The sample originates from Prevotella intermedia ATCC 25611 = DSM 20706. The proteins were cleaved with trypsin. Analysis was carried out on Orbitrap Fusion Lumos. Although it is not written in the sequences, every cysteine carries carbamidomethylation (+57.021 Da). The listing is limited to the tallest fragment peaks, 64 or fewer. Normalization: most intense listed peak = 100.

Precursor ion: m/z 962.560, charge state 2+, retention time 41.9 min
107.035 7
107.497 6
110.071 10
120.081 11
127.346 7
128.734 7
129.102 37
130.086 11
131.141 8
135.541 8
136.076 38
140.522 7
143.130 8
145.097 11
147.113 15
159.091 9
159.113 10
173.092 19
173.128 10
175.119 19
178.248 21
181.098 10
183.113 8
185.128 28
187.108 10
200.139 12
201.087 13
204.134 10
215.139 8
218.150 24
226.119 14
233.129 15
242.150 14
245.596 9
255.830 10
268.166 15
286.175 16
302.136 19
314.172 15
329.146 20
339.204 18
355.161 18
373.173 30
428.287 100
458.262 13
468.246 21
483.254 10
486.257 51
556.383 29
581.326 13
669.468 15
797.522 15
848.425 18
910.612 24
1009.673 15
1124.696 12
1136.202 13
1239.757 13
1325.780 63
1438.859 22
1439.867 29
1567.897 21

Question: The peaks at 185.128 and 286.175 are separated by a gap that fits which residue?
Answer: The gap equals 101.047 and corresponds to threonine (T), which has a residue mass of 101.048.

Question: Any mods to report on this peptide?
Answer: Nope.

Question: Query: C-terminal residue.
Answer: Lysine (K).

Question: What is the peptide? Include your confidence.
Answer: IATAEISNDVLQLKPLAK
Conf.: secure
Other possibilities: none in contention

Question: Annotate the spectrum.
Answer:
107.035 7 n/a
107.497 6 n/a
110.071 10 n/a
120.081 11 n/a
127.346 7 n/a
128.734 7 n/a
129.102 37 y1-H2O+
130.086 11 y1-NH3+
131.141 8 n/a
135.541 8 n/a
136.076 38 n/a
140.522 7 n/a
143.130 8 n/a
145.097 11 int. AT-CO
147.113 15 y1+
159.091 9 n/a
159.113 10 n/a
173.092 19 int. AT
173.128 10 n/a
175.119 19 n/a
178.248 21 n/a
181.098 10 n/a
183.113 8 n/a
185.128 28 b2+
187.108 10 n/a
200.139 12 y2-H2O+
201.087 13 int. AE
204.134 10 n/a
215.139 8 n/a
218.150 24 y2+
226.119 14 n/a
233.129 15 n/a
242.150 14 int. LQ
245.596 9 n/a
255.830 10 n/a
268.166 15 b3-H2O+
286.175 16 b3+
302.136 19 int. TAE
314.172 15 int. AEI
329.146 20 int. NDV
339.204 18 b4-H2O+
355.161 18 n/a
373.173 30 int. ATAE
428.287 100 y4+
458.262 13 a5+
468.246 21 b5-H2O+
483.254 10 n/a
486.257 51 b5+
556.383 29 y5+
581.326 13 b6-H2O+
669.468 15 y6+
797.522 15 y7+
848.425 18 n/a
910.612 24 y8+
1009.673 15 y9+
1124.696 12 y10+
1136.202 13 n/a
1239.757 13 n/a
1325.780 63 y12+
1438.859 22 y13+
1439.867 29 y13+ 13C
1567.897 21 y14+

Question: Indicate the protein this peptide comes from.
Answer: Peptidase (CLI71_03815, A0A2A6EGU5), residues 792 to 809 (not unique: other genes encoding it, 2).